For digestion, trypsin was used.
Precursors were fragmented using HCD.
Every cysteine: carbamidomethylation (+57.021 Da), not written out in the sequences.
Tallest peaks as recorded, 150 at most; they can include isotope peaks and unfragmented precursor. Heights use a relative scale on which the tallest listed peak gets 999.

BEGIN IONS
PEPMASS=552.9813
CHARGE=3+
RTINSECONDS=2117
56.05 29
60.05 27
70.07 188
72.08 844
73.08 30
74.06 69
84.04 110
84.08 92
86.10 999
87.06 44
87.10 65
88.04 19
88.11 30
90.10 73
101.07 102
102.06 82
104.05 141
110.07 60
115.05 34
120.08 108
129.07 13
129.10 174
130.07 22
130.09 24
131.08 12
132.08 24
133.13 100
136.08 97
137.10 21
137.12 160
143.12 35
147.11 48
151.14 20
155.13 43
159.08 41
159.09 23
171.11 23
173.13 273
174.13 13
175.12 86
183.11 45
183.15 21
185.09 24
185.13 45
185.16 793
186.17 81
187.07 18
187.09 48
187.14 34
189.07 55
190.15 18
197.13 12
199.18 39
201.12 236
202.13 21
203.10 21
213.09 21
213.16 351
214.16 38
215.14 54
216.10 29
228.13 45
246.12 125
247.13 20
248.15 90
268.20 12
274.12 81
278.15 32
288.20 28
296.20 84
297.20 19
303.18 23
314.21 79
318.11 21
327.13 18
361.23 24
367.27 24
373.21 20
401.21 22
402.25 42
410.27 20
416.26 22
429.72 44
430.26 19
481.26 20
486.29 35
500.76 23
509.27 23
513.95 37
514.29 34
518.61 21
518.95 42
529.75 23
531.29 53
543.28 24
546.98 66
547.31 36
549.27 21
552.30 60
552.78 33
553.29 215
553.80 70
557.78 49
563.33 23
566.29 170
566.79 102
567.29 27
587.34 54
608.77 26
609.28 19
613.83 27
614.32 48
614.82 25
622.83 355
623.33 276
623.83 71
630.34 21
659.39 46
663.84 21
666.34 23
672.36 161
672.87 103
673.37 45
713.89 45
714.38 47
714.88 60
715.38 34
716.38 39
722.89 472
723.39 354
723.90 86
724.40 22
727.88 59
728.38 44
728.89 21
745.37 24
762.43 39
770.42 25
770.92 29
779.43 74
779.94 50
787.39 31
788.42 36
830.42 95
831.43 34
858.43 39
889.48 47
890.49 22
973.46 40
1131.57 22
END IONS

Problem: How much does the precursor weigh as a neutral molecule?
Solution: Subtract 1.00728 from the m/z and multiply the result by 3: 1655.922 Da.

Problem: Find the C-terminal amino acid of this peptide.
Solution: Arginine, R.

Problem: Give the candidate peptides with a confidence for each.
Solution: VLTVINQTQ[Deamidated]KENLR
Confidence in the match: 0.98

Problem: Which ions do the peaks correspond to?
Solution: 175.12 = y1 +R, 288.20 = y2 +L, 402.25 = y3 +N, 531.29 = y4 +E, 659.39 = y5 +K, 788.42 = y6 +Q[Deamidated], 889.48 = y7 +T, 509.27 = y8^2 +Q, 1131.57 = y9 +N, 566.29 = y9^2, 622.83 = y10^2 +I, 672.36 = y11^2 +V, 722.89 = y12^2 +T, 779.43 = y13^2 +L, 213.16 = b2 +VL, 314.21 = b3 +T, 770.42 = y6-18, 500.76 = y8-17^2, 557.78 = y9-17^2, 613.83 = y10-18^2, 614.32 = y10-17^2, 663.84 = y11-17^2, 713.89 = y12-18^2, 714.38 = y12-17^2, 770.92 = y13-17^2, 296.20 = b3-18, 185.16 = a2, 546.98 = prec-18^3, 173.13 = int. TV-28, 183.11 = int. TV-18, 187.14 = int. LT-28, 197.13 = int. LT-18, 201.12 = int. TV, 215.14 = int. LT, 228.13 = int. IN, 72.08 = Imm-V, 74.06 = Imm-T, 84.04 = Imm-E-18, 84.08 = Imm-K-17, 86.10 = Imm-L/I, 87.06 = Imm-N, 101.07 = Imm-Q, 102.06 = Imm-E, 73.08 = Imm-V isotope, 87.10 = Imm-L/I isotope, 174.13 = int. TV-28 isotope, 186.17 = a2 isotope, 202.13 = int. TV isotope, 214.16 = b2 isotope, 297.20 = b3-18 isotope, 547.31 = prec-18^3 isotope, 566.79 = y9^2 isotope, 567.29 = y9^2 2nd isotope, 614.82 = y10-17^2 isotope, 623.33 = y10^2 isotope, 623.83 = y10^2 2nd isotope, 672.87 = y11^2 isotope, 673.37 = y11^2 2nd isotope, 714.88 = y12-17^2 isotope, 715.38 = y12-17^2 2nd isotope, 723.39 = y12^2 isotope, 723.90 = y12^2 2nd isotope, 724.40 = y12^2 3rd isotope, 779.94 = y13^2 isotope, 890.49 = y7 isotope

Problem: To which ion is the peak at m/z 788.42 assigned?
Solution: m/z 788.42 represents y6, namely the last 6 residues (QKENLR), charge 1+.

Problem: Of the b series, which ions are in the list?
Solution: b2 and b3.

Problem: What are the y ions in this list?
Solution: y1, y2, y3, y4, y5, y6, y7, y8, y9, y10, y11, y12 and y13.

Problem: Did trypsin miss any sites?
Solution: 1 altogether: after K10.